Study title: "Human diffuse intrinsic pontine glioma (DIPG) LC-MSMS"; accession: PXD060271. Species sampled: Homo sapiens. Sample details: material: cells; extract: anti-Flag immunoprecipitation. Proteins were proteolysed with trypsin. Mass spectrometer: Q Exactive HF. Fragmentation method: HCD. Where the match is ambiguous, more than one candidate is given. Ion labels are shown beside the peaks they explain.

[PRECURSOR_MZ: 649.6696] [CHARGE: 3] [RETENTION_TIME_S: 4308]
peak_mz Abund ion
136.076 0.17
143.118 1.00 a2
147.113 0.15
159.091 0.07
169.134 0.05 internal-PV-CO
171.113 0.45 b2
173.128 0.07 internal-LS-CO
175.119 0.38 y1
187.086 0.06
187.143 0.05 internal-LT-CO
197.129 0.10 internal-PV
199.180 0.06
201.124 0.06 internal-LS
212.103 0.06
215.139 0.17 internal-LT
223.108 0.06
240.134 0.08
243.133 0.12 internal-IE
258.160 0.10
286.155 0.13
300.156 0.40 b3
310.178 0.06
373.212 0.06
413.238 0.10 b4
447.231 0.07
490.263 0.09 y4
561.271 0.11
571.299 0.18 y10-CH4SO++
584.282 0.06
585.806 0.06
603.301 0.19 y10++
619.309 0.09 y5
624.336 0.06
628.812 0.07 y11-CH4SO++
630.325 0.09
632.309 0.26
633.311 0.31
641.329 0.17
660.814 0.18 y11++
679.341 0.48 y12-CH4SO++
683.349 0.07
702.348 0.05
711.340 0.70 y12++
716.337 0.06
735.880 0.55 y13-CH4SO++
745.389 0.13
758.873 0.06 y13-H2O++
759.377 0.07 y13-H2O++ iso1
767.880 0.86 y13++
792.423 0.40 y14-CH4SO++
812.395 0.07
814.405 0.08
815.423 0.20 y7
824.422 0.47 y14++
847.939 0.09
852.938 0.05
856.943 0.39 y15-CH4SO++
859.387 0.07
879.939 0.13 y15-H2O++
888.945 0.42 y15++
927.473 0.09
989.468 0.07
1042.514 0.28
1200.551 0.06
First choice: GIEILTDM[Oxidation]SRPVELSDR - high, 99%
Mass error: +4.7 ppm
Share of listed intensity explained: 71%
Backbone bonds with an ion: 10 of 16
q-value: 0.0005
Protein match: T-complex protein 1 subunit delta (CCT4, P50991)
Residues: 144-160
Taxon: Homo sapiens
Stretches of unproven order: G1-I2, M8-R10, P11-V12, L14-D16